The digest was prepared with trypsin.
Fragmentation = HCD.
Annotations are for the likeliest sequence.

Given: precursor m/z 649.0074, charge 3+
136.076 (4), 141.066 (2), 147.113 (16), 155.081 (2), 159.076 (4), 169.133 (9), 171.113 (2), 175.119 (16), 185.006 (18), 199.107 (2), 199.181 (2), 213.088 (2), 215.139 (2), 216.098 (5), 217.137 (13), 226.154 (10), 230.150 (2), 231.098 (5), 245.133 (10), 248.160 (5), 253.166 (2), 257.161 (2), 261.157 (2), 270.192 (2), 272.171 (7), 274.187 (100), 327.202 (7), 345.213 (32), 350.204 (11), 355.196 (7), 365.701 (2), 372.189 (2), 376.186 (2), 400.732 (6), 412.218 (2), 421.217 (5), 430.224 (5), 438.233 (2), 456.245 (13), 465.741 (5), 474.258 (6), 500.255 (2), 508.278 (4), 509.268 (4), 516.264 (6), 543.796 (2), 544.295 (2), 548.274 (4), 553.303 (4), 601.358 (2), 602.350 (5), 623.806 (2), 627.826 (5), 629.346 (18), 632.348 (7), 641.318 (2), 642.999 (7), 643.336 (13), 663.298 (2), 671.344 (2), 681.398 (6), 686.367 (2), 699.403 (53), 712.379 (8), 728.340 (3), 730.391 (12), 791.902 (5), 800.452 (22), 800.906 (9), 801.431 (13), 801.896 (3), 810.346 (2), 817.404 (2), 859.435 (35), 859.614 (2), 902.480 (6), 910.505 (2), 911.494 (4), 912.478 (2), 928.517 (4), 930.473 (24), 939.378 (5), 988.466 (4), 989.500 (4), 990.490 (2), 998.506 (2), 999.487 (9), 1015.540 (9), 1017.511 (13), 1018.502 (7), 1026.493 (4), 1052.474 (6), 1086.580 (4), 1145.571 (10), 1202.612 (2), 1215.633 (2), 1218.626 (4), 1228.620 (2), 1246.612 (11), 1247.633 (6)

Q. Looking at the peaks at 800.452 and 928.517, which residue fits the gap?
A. The spacing of 128.065 matches glutamine (Q), whose residue mass is 128.059.

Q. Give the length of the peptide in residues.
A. 17 residues in total.

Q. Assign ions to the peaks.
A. y1 +K (147.113), y2 +T (248.160), y3 +P (345.213), y4 +E (474.258), y5 +K (602.350), y6 +P (699.403), y6++ (350.204), y7 +T (800.452), y7++ (400.732), y8 +Q (928.517), y9 +S (1015.540), y9++ (508.278), y10 +A (1086.580), y10++ (543.796), y11 +E (1215.633), b2 +IR (270.192), b4 +DM (516.264), b5 +I (629.346), b6 +T (730.391), b6++ (365.701), b7 +E (859.435), b7++ (430.224), b8 +A (930.473), b8++ (465.741), b9 +S (1017.511), b10 +Q (1145.571), b11 +T (1246.612), b11++ (623.806), b14++ +PKE (800.906), y2-H2O (230.150), y3-H2O (327.202), y4-H2O (456.245), y6-H2O (681.398), y8-H2O (910.505), y8-NH3 (911.494), y9-NH3 (998.506), b2-NH3 (253.166), b6-H2O (712.379), b7-H2O++ (421.217), b8-H2O (912.478), b9-H2O (999.487), b9-H2O++ (500.255), b11-H2O (1228.620), b14-H2O++ (791.902), a8 (902.480), precursor-H2O+++ (642.999), precursor-NH3+++ (643.336), internal AS-H2O (141.066), internal AS (159.076), internal TP-CO (171.113), internal TP (199.107), internal TE-H2O (213.088), internal IT (215.139), internal SQ (216.098), internal MI-CO (217.137), internal PK (226.154), internal TE (231.098), internal MI (245.133), internal PKE (355.196), internal PKEPT (553.303), y10++ M+1 (544.295)

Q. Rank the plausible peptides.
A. IRDMITEASQTPKEPTK
ID confidence: near certain, 99%
Competing matches: none